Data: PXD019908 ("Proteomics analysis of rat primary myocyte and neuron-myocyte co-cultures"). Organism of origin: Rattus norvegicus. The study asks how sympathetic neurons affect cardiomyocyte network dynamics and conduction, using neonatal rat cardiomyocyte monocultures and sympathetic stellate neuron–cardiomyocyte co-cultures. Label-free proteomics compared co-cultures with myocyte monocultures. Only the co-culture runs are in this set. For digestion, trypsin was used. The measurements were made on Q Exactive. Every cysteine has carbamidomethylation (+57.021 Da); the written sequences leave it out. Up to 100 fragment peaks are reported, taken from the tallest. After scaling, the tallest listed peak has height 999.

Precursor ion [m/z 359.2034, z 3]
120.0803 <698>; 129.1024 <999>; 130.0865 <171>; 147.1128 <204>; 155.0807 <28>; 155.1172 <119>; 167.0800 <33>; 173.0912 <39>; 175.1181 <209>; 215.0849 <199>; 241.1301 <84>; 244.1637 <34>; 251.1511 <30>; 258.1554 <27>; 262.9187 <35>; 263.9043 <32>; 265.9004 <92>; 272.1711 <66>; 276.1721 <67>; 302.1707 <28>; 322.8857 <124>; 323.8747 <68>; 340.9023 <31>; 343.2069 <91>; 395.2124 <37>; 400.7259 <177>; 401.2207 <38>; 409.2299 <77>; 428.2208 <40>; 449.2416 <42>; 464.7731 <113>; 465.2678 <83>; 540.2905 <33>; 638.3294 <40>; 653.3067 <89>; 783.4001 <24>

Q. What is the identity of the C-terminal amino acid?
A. Arginine, i.e. R.

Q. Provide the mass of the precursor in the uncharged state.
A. Multiplying (m/z − 1.00728) by 3 gives a neutral mass of 1074.588 Da.

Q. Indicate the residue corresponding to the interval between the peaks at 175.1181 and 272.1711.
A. gap=97.0530; residue=proline (P); residue mass=97.0528

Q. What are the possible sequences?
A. {"FKDKERPR": "secure"}

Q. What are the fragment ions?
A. 120.0803 -> imm(F); 175.1181 -> y1; 400.7259 -> y6 2+; 464.7731 -> y7 2+; 343.2069 -> y5 2+; 276.1721 -> b2; 272.1711 -> y2; 540.2905 -> y4-NH3; 258.1554 -> b2-H2O; 783.4001 -> y6-NH3

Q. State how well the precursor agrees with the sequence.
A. A theoretical m/z of 359.2051 puts the error at -4.7 ppm.

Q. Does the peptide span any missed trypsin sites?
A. It contains 2, located after K2 and K4.

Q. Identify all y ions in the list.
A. y1, y2, y5, y6 and y7.